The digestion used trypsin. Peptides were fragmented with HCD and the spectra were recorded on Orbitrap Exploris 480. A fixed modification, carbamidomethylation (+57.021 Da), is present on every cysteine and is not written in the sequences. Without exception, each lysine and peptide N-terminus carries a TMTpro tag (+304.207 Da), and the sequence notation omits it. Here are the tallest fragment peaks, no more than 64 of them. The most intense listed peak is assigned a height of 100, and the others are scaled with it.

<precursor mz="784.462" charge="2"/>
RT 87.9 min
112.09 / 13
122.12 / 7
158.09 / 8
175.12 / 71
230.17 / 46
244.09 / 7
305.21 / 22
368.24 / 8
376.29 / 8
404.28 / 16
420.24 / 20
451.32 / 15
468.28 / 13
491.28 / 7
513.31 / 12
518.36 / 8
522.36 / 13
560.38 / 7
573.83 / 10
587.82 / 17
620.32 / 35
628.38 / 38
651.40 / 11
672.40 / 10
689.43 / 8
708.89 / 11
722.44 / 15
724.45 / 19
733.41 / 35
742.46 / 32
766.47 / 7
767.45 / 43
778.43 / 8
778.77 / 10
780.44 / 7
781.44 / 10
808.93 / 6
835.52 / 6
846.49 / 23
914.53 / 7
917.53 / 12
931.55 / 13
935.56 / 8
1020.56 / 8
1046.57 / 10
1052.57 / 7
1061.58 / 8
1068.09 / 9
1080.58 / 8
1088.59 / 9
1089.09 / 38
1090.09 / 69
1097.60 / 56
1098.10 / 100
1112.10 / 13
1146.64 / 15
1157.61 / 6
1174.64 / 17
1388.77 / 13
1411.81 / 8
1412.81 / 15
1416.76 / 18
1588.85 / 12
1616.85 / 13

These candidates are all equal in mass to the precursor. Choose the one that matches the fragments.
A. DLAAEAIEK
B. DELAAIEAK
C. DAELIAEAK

DAELIAEAK, candidate C.

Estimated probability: 99%
Labelled peaks:
tag ion	305.21
b1	420.24
y1	451.32
b2	491.28
y2	522.36
b3	620.32
y3	651.40
y4	722.44
b4	733.41
y5	835.52
b5	846.49
b6	917.53
b7	1046.57